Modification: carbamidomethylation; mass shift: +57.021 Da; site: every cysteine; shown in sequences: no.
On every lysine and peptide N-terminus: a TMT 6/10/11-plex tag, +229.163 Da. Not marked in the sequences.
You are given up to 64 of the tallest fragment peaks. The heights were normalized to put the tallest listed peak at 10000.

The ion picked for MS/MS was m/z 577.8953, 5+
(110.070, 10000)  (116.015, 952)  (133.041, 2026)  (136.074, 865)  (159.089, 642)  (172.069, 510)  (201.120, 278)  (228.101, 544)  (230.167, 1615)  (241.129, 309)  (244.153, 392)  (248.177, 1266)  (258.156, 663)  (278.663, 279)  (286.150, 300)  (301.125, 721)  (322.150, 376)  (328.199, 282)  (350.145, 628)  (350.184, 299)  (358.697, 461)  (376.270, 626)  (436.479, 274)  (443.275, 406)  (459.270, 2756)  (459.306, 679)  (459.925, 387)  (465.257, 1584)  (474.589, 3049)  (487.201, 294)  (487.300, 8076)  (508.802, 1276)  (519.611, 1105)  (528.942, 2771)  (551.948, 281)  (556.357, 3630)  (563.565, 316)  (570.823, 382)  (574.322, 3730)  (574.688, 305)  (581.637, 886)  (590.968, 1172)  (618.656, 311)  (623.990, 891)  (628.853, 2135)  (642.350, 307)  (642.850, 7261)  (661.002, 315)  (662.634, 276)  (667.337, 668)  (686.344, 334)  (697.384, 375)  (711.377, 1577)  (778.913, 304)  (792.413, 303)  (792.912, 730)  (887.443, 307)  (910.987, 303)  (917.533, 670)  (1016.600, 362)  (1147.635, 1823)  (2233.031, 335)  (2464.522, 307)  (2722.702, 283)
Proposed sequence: KNTDVMHHYWVEGNCPT(-h2o)K
Reliability: strong, 90%
Error: -11.1 ppm
Share of listed intensity explained: 68%
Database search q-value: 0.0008
Measured neutral mass: 2884.440 Da
Order not fixed by the main ion series: K1-D4, G13-N14
Annotation:
(110.070, 10000)(H immonium)  (116.015, 952)(unassigned)  (133.041, 2026)(C(cam) immonium)  (136.074, 865)(Y immonium)  (159.089, 642)(W immonium)  (172.069, 510)(int GN)  (201.120, 278)(unassigned)  (228.101, 544)(unassigned)  (230.167, 1615)(intact tag)  (241.129, 309)(unassigned)  (244.153, 392)(unassigned)  (248.177, 1266)(unassigned)  (258.156, 663)(int WV-CO)  (278.663, 279)(unassigned)  (286.150, 300)(int WV)  (301.125, 721)(int HY)  (322.150, 376)(int YW-CO)  (328.199, 282)(unassigned)  (350.145, 628)(int YW)  (350.184, 299)(y4-NH3++)  (358.697, 461)(y4++)  (376.270, 626)(y1)  (436.479, 274)(unassigned)  (443.275, 406)(unassigned)  (459.270, 2756)(b4++)  (459.306, 679)(y2)  (459.925, 387)(unassigned)  (465.257, 1584)(unassigned)  (474.589, 3049)(b8+++)  (487.201, 294)(int HYW)  (487.300, 8076)(unassigned)  (508.802, 1276)(b5++)  (519.611, 1105)(unassigned)  (528.942, 2771)(b9+++)  (551.948, 281)(unassigned)  (556.357, 3630)(y3)  (563.565, 316)(unassigned)  (570.823, 382)(unassigned)  (574.322, 3730)(b6++)  (574.688, 305)(unassigned)  (581.637, 886)(unassigned)  (590.968, 1172)(b10+++)  (618.656, 311)(unassigned)  (623.990, 891)(b11+++)  (628.853, 2135)(unassigned)  (642.350, 307)(unassigned)  (642.850, 7261)(b7++)  (661.002, 315)(unassigned)  (662.634, 276)(unassigned)  (667.337, 668)(unassigned)  (686.344, 334)(unassigned)  (697.384, 375)(unassigned)  (711.377, 1577)(b8++)  (778.913, 304)(unassigned)  (792.413, 303)(unassigned)  (792.912, 730)(b9++)  (887.443, 307)(y6)  (910.987, 303)(unassigned)  (917.533, 670)(b4)  (1016.600, 362)(b5)  (1147.635, 1823)(b6)  (2233.031, 335)(unassigned)  (2464.522, 307)(unassigned)  (2722.702, 283)(unassigned)

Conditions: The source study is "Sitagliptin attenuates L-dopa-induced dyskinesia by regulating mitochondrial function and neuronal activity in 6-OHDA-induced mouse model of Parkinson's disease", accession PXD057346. Derived from Mus musculus. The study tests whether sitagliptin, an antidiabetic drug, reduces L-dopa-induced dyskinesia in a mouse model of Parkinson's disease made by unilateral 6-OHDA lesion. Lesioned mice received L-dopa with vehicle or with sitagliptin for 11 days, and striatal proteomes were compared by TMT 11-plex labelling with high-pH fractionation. Sample details: run type: fraction series; material: striatum; mixed conditions: vehicle + L-dopa and sitagliptin + L-dopa; fraction: fraction 09. Enzyme: trypsin. Tandem mass spectra were obtained on Orbitrap Exploris 240 by means of HCD fragmentation.